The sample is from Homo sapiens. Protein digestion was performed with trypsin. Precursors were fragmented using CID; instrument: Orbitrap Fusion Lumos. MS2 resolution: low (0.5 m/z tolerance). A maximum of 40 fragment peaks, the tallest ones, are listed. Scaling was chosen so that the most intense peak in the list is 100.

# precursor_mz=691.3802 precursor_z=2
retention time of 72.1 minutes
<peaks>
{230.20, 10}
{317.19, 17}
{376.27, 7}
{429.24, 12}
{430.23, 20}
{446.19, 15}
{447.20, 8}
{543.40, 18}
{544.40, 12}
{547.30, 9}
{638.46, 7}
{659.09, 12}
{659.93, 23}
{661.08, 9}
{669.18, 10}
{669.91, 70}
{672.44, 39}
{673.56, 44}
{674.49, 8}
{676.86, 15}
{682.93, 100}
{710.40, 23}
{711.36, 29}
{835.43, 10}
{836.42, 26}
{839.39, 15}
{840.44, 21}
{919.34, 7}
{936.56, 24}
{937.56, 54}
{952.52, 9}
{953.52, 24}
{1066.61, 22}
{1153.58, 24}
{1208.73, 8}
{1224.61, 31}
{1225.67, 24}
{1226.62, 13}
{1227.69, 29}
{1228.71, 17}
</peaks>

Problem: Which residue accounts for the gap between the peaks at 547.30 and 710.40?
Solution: The difference is 163.10, which corresponds to tyrosine (Y), residue mass 163.06.

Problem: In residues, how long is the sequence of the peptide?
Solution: Length: 10 residues.

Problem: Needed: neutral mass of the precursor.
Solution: 1380.746 Da, from (m/z − 1.00728) × 2.

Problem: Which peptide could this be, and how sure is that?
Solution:
1. (+229.16)-SLLEYTPSSR (confident)

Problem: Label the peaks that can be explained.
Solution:
b1: 317.19
y4-NH3: 429.24
b2: 430.23
y4: 446.19
b3: 543.40
y5: 547.30
b4: 672.44
y6: 710.40
b5: 835.43
y7: 839.39
b6: 936.56
y8: 952.52

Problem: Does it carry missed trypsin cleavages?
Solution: Zero.

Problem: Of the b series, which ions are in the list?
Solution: b1, b2, b3, b4, b5 and b6.